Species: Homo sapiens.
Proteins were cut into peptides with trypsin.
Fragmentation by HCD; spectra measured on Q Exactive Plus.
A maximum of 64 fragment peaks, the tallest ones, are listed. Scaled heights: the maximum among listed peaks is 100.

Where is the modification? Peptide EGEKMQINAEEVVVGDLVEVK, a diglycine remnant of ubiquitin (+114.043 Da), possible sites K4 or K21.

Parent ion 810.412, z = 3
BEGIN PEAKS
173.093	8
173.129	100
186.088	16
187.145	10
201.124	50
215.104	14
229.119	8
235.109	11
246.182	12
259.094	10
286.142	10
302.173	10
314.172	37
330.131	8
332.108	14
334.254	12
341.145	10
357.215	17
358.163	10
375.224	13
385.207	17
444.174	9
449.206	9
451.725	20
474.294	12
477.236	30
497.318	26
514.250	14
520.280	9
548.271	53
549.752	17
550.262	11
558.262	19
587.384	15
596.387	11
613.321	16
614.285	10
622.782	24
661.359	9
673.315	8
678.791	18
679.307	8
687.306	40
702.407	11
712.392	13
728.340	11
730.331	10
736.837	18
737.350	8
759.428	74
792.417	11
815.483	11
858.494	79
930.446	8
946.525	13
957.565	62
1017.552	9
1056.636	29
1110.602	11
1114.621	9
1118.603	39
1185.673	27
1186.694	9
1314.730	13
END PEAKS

The modified site is K4, giving EGEK[GG]MQINAEEVVVGDLVEVK. K4 fits y7 at 759.428, y8 at 858.494 and y9 at 957.565; the alternative, K21, fails to.

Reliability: 0.99
Identified fragments: 246.182 y2 | 375.224 y3 | 474.294 y4 | 587.384 y5 | 702.407 y6 | 759.428 y7 | 858.494 y8 | 957.565 y9 | 1056.636 y10 | 1185.673 y11 | 1314.730 y12 | 558.262 b4 | 930.446 b7 | 622.782 b10^2 | 687.306 b11^2 | 736.837 b12^2 | 357.215 y3-H2O | 549.752 b9-NH3^2 | 678.791 b11-NH3^2 | 186.088 int(NA) | 201.124 int(EV-CO) | 229.119 int(EV) | 259.094 int(EE) | 286.142 int(GDL) | 330.131 int(AEE) | 358.163 int(EEV) | 385.207 int(VGDL) | 444.174 int(NAEE)